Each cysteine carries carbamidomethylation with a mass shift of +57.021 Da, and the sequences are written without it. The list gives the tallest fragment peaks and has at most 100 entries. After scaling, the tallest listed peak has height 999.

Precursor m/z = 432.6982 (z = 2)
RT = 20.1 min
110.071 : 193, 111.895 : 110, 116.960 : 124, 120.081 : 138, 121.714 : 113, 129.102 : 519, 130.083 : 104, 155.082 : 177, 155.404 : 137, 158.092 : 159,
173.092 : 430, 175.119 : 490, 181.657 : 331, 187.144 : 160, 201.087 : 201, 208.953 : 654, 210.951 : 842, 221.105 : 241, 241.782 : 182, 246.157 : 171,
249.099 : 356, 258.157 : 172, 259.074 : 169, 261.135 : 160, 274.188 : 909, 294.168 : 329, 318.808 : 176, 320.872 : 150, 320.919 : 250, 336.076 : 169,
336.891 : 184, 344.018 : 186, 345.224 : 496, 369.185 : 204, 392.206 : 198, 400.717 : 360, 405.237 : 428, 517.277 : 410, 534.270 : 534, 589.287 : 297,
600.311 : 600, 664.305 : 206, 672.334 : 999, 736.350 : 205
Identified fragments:
mz,ion
158.09,y1-NH3
173.09,a2
175.12,y1
201.09,b2
274.19,y2
517.28,y4
600.31,y5-CH4SO
664.31,y5
Candidate: AEM[Oxidation]QDVR
Probability correct: 98%
Also possible: none found
Modified residues: oxidation on M3; Calculated monoisotopic mass: 863.3807 Da; Precursor error: +1.3 ppm; Cleavages seen: 4 of 6; Order not fixed by the main ion series: A1-E2, Q4-D5

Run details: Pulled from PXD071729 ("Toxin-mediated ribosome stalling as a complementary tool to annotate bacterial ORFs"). The sample was obtained from Mycobacterium tuberculosis H37Rv. Digestion enzyme: trypsin. Mass spectrometer used: Orbitrap Eclipse.